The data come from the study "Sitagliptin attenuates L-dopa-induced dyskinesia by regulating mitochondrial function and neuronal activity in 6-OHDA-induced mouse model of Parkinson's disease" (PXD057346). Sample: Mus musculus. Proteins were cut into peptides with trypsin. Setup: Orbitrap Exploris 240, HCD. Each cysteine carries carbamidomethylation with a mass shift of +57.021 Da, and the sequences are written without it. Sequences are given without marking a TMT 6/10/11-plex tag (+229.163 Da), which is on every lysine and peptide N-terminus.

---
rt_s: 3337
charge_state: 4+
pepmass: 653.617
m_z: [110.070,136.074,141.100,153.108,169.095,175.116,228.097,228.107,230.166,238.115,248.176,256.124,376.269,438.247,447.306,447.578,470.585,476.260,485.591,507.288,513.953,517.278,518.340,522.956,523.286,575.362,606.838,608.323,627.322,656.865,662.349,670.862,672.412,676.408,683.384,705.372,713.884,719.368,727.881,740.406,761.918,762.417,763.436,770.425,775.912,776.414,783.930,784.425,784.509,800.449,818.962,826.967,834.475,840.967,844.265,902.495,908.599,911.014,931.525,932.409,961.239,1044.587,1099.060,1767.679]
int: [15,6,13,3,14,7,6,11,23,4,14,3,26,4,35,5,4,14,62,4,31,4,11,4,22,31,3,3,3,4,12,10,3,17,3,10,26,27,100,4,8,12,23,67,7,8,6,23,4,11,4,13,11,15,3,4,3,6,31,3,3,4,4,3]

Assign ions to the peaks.
y1 376.269, y2 447.306, y3 518.340, y4 575.362, y5 676.408, y6 763.436, y7 834.475, y8 931.525, b4 800.449, b6^2+ 507.288, b9^2+ 606.838, b10^2+ 670.862, b10^3+ 447.578, b11^2+ 727.881, b11^3+ 485.591, b12^2+ 784.425, b12^3+ 523.286, b13^2+ 840.967, b10-NH3^2+ 662.349, b11-NH3^2+ 719.368, b12-NH3^2+ 775.912, internal PA-CO 141.100, internal PA 169.095, internal PAS-H2O 238.115, internal PAS 256.124, whole tag 230.166, b12-NH3^2+ isotope 776.414

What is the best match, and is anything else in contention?
LWRDGRGAAQNIIPASTGAAK, probability 99%

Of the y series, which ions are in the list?
y1, y2, y3, y4, y5, y6, y7 and y8.